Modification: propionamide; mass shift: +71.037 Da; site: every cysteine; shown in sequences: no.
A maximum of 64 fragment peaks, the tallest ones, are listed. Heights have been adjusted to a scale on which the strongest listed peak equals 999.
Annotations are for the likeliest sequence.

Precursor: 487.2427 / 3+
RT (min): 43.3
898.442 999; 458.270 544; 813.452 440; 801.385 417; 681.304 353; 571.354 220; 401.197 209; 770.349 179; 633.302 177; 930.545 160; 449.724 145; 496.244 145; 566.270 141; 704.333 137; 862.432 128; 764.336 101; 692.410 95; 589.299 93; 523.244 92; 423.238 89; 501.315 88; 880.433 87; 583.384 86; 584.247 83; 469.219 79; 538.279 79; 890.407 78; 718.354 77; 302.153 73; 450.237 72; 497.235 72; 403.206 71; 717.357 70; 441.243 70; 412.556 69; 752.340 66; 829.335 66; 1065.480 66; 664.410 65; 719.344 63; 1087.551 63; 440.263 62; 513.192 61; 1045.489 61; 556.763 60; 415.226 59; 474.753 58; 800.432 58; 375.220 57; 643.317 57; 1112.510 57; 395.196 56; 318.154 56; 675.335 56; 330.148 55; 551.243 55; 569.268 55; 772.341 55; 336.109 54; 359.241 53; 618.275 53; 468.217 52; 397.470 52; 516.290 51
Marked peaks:
496.244: y_4
633.302: y_5
704.333: y_6
801.385: y_7
401.197: y_7++
898.442: y_8
449.724: y_8++
1045.489: y_9
523.244: y_9++
880.433: y_8-H2O
302.153: int GLM
403.206: int PPAH
469.219: int PAHY
566.270: int PPAHY
584.247: int PAHYD
681.304: int PPAHYD
Suggested sequence: LGLMM[+15.9949]PPAHYDAK
Estimated probability: 0.95
Other possibilities: LGLM[+15.9949]MPPAHYDAK [0.05]
These differ only in where the modification sits.
PTMs: oxidation on M5; Share of listed intensity explained: 42%; Source protein: Annexin A6 (ANXA6, P08133); Peptide ends: one end was not made by the enzyme; Order taken from the database: L1-M4, Y10-K13

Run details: The analysed material came from Homo sapiens. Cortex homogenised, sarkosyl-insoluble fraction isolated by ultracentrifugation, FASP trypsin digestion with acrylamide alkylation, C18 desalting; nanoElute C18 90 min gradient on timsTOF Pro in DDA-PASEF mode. Experimental condition: material: cerebral cortex; clinical group: Alzheimer disease; extract: sarkosyl-insoluble fraction. Proteolysis was carried out with trypsin. Instrument | timsTOF Pro.